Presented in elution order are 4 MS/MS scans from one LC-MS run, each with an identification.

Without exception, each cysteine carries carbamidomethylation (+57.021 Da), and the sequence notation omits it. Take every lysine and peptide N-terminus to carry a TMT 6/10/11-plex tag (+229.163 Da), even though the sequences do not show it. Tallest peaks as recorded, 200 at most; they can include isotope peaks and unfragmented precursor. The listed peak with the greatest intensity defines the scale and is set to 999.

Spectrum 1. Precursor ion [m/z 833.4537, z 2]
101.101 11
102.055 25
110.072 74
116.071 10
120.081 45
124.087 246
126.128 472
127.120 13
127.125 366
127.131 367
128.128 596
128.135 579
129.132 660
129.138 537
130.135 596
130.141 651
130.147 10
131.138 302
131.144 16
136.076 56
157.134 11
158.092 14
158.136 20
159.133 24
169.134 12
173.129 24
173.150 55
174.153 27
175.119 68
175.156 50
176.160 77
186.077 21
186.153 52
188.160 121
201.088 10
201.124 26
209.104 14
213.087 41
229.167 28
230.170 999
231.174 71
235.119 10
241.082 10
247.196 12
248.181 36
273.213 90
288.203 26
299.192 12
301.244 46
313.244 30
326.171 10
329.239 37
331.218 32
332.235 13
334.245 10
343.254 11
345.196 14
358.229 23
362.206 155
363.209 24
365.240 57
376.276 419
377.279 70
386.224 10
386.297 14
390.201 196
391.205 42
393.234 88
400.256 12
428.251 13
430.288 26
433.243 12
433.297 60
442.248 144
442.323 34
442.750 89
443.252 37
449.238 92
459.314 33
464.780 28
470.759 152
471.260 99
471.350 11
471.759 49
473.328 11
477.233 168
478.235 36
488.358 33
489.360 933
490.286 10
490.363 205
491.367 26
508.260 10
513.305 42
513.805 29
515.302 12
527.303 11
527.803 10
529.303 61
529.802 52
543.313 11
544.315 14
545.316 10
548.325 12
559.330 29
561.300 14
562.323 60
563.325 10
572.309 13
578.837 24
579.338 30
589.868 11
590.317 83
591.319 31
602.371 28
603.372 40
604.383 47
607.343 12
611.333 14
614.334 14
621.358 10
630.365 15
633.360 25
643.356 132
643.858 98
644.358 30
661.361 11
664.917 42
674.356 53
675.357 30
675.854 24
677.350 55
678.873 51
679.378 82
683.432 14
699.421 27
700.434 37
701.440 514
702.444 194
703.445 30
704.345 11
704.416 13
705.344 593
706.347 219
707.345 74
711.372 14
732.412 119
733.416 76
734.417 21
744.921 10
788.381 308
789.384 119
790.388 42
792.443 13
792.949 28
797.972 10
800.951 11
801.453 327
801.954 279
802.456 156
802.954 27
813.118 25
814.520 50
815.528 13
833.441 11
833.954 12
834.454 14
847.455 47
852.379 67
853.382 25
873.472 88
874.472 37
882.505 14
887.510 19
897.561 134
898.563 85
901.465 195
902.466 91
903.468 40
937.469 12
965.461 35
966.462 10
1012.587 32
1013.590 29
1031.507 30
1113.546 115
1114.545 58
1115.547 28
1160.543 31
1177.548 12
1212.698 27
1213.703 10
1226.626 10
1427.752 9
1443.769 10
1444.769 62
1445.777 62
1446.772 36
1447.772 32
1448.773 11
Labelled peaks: {"376.28": "y1", "489.36": "y2", "604.38": "y3", "701.44": "y4", "814.52": "y5", "390.20": "b1", "477.23": "b2", "590.32": "b3", "705.34": "b4", "852.38": "b5", "965.46": "b6", "1177.55": "b8", "471.35": "y2-H2O", "683.43": "y4-H2O", "897.56": "y6-CH4SO", "1012.59": "y7-CH4SO", "1212.70": "y9-CH4SO", "572.31": "b3-H2O", "788.38": "b5-CH4SO", "901.47": "b6-CH4SO", "1113.55": "b8-CH4SO", "1226.63": "b9-CH4SO", "362.21": "a1", "449.24": "a2", "562.32": "a3", "677.35": "a4", "937.47": "a6", "801.45": "precursor-CH4SO^2", "326.17": "internal-IPD", "230.17": "whole tag", "126.13": "reporter", "127.12": "reporter", "127.13": "reporter", "127.13": "reporter", "128.13": "reporter", "128.14": "reporter", "129.13": "reporter", "129.14": "reporter", "130.14": "reporter", "130.14": "reporter", "130.15": "reporter", "131.14": "reporter", "131.14": "reporter", "231.17": "whole tag M+1", "363.21": "a1 M+1", "377.28": "y1 M+1", "391.21": "b1 M+1", "478.24": "b2 M+1", "490.36": "y2 M+1", "491.37": "y2 M+2", "563.33": "a3 M+1", "591.32": "b3 M+1", "702.44": "y4 M+1", "703.45": "y4 M+2", "706.35": "b4 M+1", "707.35": "b4 M+2", "789.38": "b5-CH4SO M+1", "790.39": "b5-CH4SO M+2", "801.95": "precursor-CH4SO^2 M+1", "802.46": "precursor-CH4SO^2 M+2", "802.95": "precursor-CH4SO^2 M+3", "815.53": "y5 M+1", "853.38": "b5 M+1", "898.56": "y6-CH4SO M+1", "902.47": "b6-CH4SO M+1", "903.47": "b6-CH4SO M+2", "966.46": "b6 M+1", "1013.59": "y7-CH4SO M+1", "1114.55": "b8-CH4SO M+1", "1115.55": "b8-CH4SO M+2", "1213.70": "y9-CH4SO M+1"}
Best candidate: CSLDM[Oxidation]IPDLK
Probability: 99%
Order taken from the database: none

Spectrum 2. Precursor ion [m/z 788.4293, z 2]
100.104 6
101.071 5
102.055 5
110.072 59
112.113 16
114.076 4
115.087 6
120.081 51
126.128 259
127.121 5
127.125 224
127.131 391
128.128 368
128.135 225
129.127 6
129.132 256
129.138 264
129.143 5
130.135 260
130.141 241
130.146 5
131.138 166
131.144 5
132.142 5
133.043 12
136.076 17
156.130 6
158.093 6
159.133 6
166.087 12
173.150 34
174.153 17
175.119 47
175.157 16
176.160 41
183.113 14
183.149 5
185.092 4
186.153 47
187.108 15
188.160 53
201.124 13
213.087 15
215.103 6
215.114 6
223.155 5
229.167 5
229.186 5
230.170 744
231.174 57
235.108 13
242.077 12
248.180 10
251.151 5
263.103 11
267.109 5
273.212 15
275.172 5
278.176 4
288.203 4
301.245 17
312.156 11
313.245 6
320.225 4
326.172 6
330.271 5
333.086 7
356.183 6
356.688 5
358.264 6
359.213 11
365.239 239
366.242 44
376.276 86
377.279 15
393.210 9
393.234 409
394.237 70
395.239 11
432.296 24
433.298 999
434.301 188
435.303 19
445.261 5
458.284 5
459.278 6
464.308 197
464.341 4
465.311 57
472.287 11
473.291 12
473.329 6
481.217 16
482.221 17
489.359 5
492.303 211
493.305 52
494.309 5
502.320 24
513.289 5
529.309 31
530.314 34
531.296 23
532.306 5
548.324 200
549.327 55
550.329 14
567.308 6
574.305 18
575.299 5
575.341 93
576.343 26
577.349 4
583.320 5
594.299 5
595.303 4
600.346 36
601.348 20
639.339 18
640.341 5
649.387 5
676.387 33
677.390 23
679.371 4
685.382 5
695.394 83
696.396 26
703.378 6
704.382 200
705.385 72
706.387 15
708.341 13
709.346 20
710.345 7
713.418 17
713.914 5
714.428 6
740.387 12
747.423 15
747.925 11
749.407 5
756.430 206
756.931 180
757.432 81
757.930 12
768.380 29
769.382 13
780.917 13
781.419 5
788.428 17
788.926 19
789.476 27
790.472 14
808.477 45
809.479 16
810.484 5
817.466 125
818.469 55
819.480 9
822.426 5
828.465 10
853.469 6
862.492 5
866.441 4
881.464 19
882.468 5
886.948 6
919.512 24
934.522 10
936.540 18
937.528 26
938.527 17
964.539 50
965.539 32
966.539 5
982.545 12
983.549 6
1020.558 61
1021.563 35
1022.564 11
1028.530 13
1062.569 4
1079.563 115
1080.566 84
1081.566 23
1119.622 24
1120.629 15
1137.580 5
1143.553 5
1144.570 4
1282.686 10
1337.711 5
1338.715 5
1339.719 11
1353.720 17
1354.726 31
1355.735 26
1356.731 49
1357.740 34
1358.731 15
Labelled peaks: {"376.28": "y1", "433.30": "y2", "548.32": "y3", "695.39": "y4", "808.48": "y5", "937.53": "y6", "393.23": "b1", "492.30": "b2", "639.34": "b3", "768.38": "b4", "881.46": "b5", "1028.53": "b6", "1143.55": "b7", "358.26": "y1-H2O", "530.31": "y3-H2O", "531.30": "y3-NH3", "919.51": "y6-H2O", "1020.56": "y7-CH4SO", "1119.62": "y8-CH4SO", "575.34": "b3-CH4SO", "704.38": "b4-CH4SO", "817.47": "b5-CH4SO", "964.54": "b6-CH4SO", "1079.56": "b7-CH4SO", "365.24": "a1", "464.31": "a2", "740.39": "a4", "853.47": "a5", "756.43": "precursor-CH4SO^2", "788.43": "precursor^2", "235.11": "internal-FD-CO", "263.10": "internal-FD", "102.06": "imm. E", "120.08": "imm. F", "136.08": "imm. Y", "230.17": "whole tag", "126.13": "reporter", "127.12": "reporter", "127.13": "reporter", "127.13": "reporter", "128.13": "reporter", "128.14": "reporter", "129.13": "reporter", "129.13": "reporter", "129.14": "reporter", "129.14": "reporter", "130.14": "reporter", "130.14": "reporter", "130.15": "reporter", "131.14": "reporter", "131.14": "reporter", "132.14": "reporter M+1", "231.17": "whole tag M+1", "366.24": "a1 M+1", "377.28": "y1 M+1", "394.24": "b1 M+1", "395.24": "b1 M+2", "434.30": "y2 M+1", "435.30": "y2 M+2", "465.31": "a2 M+1", "493.31": "b2 M+1", "494.31": "b2 M+2", "549.33": "y3 M+1", "550.33": "y3 M+2", "576.34": "b3-CH4SO M+1", "577.35": "b3-CH4SO M+2", "640.34": "b3 M+1", "696.40": "y4 M+1", "705.39": "b4-CH4SO M+1", "706.39": "b4-CH4SO M+2", "756.93": "precursor-CH4SO^2 M+1", "757.43": "precursor-CH4SO^2 M+2", "757.93": "precursor-CH4SO^2 M+3", "769.38": "b4 M+1", "788.93": "precursor^2 M+1", "809.48": "y5 M+1", "810.48": "y5 M+2", "818.47": "b5-CH4SO M+1", "882.47": "b5 M+1", "938.53": "y6 M+1", "965.54": "b6-CH4SO M+1", "966.54": "b6-CH4SO M+2", "1021.56": "y7-CH4SO M+1", "1022.56": "y7-CH4SO M+2", "1080.57": "b7-CH4SO M+1", "1081.57": "b7-CH4SO M+2", "1120.63": "y8-CH4SO M+1"}
Best candidate: YVM[Oxidation]ELFDGK
Probability: 99%
Order taken from the database: none

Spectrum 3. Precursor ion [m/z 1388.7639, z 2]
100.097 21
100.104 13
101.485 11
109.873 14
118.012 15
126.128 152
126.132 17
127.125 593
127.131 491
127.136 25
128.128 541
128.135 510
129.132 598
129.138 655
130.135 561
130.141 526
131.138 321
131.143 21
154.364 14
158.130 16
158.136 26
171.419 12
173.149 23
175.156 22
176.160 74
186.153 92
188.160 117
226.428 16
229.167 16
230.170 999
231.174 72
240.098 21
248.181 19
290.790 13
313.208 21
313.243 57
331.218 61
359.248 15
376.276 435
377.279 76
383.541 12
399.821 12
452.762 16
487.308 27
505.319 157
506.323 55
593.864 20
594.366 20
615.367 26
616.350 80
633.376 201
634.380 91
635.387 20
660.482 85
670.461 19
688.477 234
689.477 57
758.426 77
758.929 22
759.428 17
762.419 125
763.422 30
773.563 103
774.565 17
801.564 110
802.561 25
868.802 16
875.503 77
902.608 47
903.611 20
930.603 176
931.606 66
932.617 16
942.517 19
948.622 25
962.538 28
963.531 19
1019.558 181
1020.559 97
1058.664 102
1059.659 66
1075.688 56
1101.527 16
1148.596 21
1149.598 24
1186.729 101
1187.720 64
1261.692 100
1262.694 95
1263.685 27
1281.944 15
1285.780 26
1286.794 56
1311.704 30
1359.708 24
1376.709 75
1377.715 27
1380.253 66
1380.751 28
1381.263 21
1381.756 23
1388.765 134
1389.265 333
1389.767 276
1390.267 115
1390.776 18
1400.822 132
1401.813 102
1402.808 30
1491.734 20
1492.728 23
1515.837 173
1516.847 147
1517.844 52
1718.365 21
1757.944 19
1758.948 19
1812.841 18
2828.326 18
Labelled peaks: {"376.28": "y1", "505.32": "y2", "633.38": "y3", "762.42": "y4", "875.50": "y5", "962.54": "y6", "1019.56": "y7", "1148.60": "y8", "1261.69": "y9", "1376.71": "y10", "1491.73": "y11", "331.22": "b1", "688.48": "b2", "801.56": "b3", "930.60": "b4", "1058.66": "b5", "1186.73": "b6", "1285.78": "b7", "1400.82": "b8", "1515.84": "b9", "758.43": "b9^2", "359.25": "y1-NH3", "487.31": "y2-H2O", "615.37": "y3-H2O", "616.35": "y3-NH3", "670.46": "b2-H2O", "942.52": "b13-H2O^2", "660.48": "a2", "773.56": "a3", "902.61": "a4", "1380.25": "precursor-NH3^2", "1388.77": "precursor^2", "230.17": "whole tag", "126.13": "reporter", "126.13": "reporter", "127.13": "reporter", "127.13": "reporter", "127.14": "reporter", "128.13": "reporter", "128.14": "reporter", "129.13": "reporter", "129.14": "reporter", "130.14": "reporter", "130.14": "reporter", "131.14": "reporter", "131.14": "reporter", "231.17": "whole tag M+1", "377.28": "y1 M+1", "506.32": "y2 M+1", "634.38": "y3 M+1", "635.39": "y3 M+2", "689.48": "b2 M+1", "758.93": "b9^2 M+1", "759.43": "b9^2 M+2", "763.42": "y4 M+1", "774.57": "a3 M+1", "802.56": "b3 M+1", "903.61": "a4 M+1", "931.61": "b4 M+1", "932.62": "b4 M+2", "1020.56": "y7 M+1", "1059.66": "b5 M+1", "1149.60": "y8 M+1", "1262.69": "y9 M+1", "1377.72": "y10 M+1", "1380.75": "precursor-NH3^2 M+1", "1381.26": "precursor-NH3^2 M+2", "1381.76": "precursor-NH3^2 M+3", "1389.27": "precursor^2 M+1", "1389.77": "precursor^2 M+2", "1390.27": "precursor^2 M+3", "1401.81": "b8 M+1", "1402.81": "b8 M+2", "1492.73": "y11 M+1", "1516.85": "b9 M+1", "1517.84": "b9 M+2"}
Best candidate: TKLEQQVDDLEGSLEQEK
Probability: 99%
Order taken from the database: none

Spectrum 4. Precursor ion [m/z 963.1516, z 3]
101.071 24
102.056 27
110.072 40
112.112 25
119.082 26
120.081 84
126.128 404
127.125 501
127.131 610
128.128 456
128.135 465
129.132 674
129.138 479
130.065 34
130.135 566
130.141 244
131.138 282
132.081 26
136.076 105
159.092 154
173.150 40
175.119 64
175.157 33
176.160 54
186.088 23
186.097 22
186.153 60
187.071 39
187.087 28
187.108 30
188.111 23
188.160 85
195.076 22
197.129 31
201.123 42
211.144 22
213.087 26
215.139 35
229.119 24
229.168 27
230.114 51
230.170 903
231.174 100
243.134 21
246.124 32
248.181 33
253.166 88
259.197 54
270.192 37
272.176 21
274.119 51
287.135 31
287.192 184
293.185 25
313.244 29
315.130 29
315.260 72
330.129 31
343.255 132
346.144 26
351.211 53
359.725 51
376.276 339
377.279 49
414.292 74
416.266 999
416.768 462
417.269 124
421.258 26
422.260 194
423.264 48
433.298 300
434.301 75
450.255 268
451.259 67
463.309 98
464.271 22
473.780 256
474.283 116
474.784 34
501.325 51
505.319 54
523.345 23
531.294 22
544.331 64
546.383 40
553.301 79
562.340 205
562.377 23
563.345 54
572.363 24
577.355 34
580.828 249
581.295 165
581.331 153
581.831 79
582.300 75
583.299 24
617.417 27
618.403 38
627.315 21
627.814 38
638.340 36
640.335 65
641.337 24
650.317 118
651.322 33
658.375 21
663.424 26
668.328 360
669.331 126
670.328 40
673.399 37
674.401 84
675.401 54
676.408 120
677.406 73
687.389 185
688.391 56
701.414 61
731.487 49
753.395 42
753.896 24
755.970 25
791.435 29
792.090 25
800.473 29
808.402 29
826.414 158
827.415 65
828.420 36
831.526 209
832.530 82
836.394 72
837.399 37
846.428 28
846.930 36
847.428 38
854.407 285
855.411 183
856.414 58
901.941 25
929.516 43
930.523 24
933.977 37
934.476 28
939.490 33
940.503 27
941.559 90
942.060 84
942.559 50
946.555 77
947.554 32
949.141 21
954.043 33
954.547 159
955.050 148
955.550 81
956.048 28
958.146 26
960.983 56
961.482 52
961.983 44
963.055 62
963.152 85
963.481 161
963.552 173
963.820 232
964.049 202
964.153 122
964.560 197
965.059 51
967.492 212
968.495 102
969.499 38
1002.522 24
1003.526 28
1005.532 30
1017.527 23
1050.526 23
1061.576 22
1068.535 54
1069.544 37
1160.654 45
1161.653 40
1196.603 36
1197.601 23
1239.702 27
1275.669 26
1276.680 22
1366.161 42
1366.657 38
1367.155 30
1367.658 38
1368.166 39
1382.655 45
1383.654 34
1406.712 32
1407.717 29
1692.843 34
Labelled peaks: {"376.28": "y1", "433.30": "y2", "562.34": "y3", "359.73": "y4^2", "831.53": "y5", "416.27": "y5^2", "946.56": "y6", "473.78": "y6^2", "1061.58": "y7", "531.29": "y7^2", "1160.65": "y8", "580.83": "y8^2", "1275.67": "y9", "638.34": "y9^2", "1406.71": "y10", "753.40": "y11^2", "846.43": "y13^2", "960.98": "y15^2", "1017.53": "y16^2", "287.19": "b1", "450.26": "b2", "581.30": "b3", "668.33": "b4", "854.41": "b5", "967.49": "b6", "1068.54": "b7", "1196.60": "b8", "1382.66": "b10", "544.33": "y3-H2O", "701.41": "y4-NH3", "351.21": "y4-NH3^2", "901.94": "y14-NH3^2", "650.32": "b4-H2O", "836.39": "b5-H2O", "1050.53": "b7-H2O", "259.20": "a1", "422.26": "a2", "553.30": "a3", "640.34": "a4", "826.41": "a5", "963.15": "precursor^3", "186.09": "internal-QG", "187.07": "internal-GE", "197.13": "internal-IT-H2O", "201.12": "internal-EV-CO", "215.14": "internal-IT", "229.12": "internal-EV", "230.11": "internal-TQ", "246.12": "internal-SW-CO", "270.19": "internal-LR", "274.12": "internal-SW", "287.14": "internal-TQG", "315.13": "internal-QGE", "330.13": "internal-DVD", "346.14": "internal-VMD", "101.07": "imm. Q", "102.06": "imm. E", "136.08": "imm. Y", "159.09": "imm. W", "230.17": "whole tag", "126.13": "reporter", "127.13": "reporter", "127.13": "reporter", "128.13": "reporter", "128.14": "reporter", "129.13": "reporter", "129.14": "reporter", "130.14": "reporter", "130.14": "reporter", "131.14": "reporter", "231.17": "whole tag M+1", "377.28": "y1 M+1", "416.77": "y5^2 M+1", "417.27": "y5^2 M+2", "423.26": "a2 M+1", "434.30": "y2 M+1", "451.26": "b2 M+1", "474.28": "y6^2 M+1", "474.78": "y6^2 M+2", "563.35": "y3 M+1", "581.33": "y8^2 M+1", "581.83": "y8^2 M+2", "582.30": "b3 M+1", "583.30": "b3 M+2", "641.34": "a4 M+1", "651.32": "b4-H2O M+1", "669.33": "b4 M+1", "670.33": "b4 M+2", "753.90": "y11^2 M+1", "827.42": "a5 M+1", "828.42": "a5 M+2", "832.53": "y5 M+1", "837.40": "b5-H2O M+1", "846.93": "y13^2 M+1", "847.43": "y13^2 M+2", "855.41": "b5 M+1", "856.41": "b5 M+2", "947.55": "y6 M+1", "961.48": "y15^2 M+1", "961.98": "y15^2 M+2", "963.48": "precursor^3 M+1", "963.82": "precursor^3 M+2", "964.15": "precursor^3 M+3", "968.50": "b6 M+1", "969.50": "b6 M+2", "1069.54": "b7 M+1", "1161.65": "y8 M+1", "1197.60": "b8 M+1", "1276.68": "y9 M+1", "1383.65": "b10 M+1", "1407.72": "y10 M+1"}
Best candidate: GYMSWITQGEVMDVDDLREGK
Probability: 99%
Order taken from the database: G9-E10
Likely co-fragmented peptide: LASADIETYLLEK (2+, m/z 962.56): b2 414.29, b3 501.33, y2 505.32, b4 572.36, y3 618.40, b5 687.39, y4 731.49, b6 800.47, b7 929.52

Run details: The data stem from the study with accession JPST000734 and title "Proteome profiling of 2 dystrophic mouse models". The sample under study is from Mus musculus. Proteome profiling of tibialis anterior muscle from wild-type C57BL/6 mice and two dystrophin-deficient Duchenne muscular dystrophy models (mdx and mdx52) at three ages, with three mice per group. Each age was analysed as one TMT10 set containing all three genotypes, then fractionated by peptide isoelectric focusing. The sample: strain: C57BL/6 background; material: tibialis anterior muscle; health: mixed: healthy and Duchenne muscular dystrophy models; time: 16 weeks of age; multiplexed genotypes: wild type, mdx, mdx52 (3 mice each); fraction: IEF fraction 29. enzyme=trypsin. The fragmentation method was HCD, and the measurements were made on Q Exactive.